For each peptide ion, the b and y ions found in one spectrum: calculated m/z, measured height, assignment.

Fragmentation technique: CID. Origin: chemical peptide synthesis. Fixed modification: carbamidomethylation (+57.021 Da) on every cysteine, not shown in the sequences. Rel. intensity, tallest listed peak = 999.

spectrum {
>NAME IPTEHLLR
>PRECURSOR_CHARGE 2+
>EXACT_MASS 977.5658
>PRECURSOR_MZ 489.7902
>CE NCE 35
peak_mz	norm. int.	assignment
175.119	14	y1
211.144	24	b2
269.677	15	y4(2+)
288.203	25	y2
312.192	7	b3
334.198	5	y5(2+)
346.192	3	b6(2+)
384.722	85	y6(2+)
401.287	29	y3
433.248	999	y7(2+)
441.234	23	b4
538.346	65	y4
578.293	18	b5
667.389	34	y5
691.377	21	b6
768.436	147	y6
804.461	23	b7
865.489	62	y7
}

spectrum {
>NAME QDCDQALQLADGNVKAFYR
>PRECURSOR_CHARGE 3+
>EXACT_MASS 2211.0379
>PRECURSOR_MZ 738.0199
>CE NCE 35
peak_mz	norm. int.	assignment
243.129	15	y3(2+)
244.093	39	b2
338.182	37	y2
342.695	25	y5(2+)
392.229	38	y6(2+)
404.123	48	b3
449.251	59	y7(2+)
477.761	999	y8(2+)
485.251	79	y3
519.150	83	b4
535.275	547	y9(2+)
556.288	191	y4
570.793	917	y10(2+)
627.336	904	y11(2+)
647.209	68	b5
684.383	173	y5
691.365	858	y12(2+)
718.246	88	b6
747.907	456	y13(2+)
783.425	657	y14(2+)
783.451	657	y6
831.330	60	b7
847.455	335	y15(2+)
864.404	23	b16(2+)
897.494	41	y7
904.968	97	y16(2+)
954.516	110	y8
959.389	80	b8
984.983	313	y17(2+)
1019.470	49	b18(2+)
1042.497	50	y18(2+)
1069.542	256	y9
1072.473	25	b9
1140.580	110	y10
1143.510	73	b10
1253.664	43	y11
1258.537	35	b11
1315.558	1	b12
1381.722	5	y12
1528.670	6	b14
}

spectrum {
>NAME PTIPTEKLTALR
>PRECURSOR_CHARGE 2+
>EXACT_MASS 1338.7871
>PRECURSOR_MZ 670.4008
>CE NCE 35
peak_mz	norm. int.	assignment
199.108	38	b2
288.203	6	y2
312.192	46	b3
351.237	18	y6(2+)
359.240	20	y3
384.219	9	b7(2+)
409.245	19	b4
460.288	79	y4
466.282	29	y8(2+)
510.292	34	b5
514.809	656	y9(2+)
526.803	23	b10(2+)
571.351	309	y10(2+)
573.372	99	y5
583.345	70	b11(2+)
639.335	360	b6
701.467	124	y6
767.430	27	b7
830.509	64	y7
880.514	41	b8
931.557	69	y8
981.562	21	b9
1028.610	999	y9
1052.599	14	b10
1141.694	38	y10
1165.683	58	b11
1242.742	25	y11
}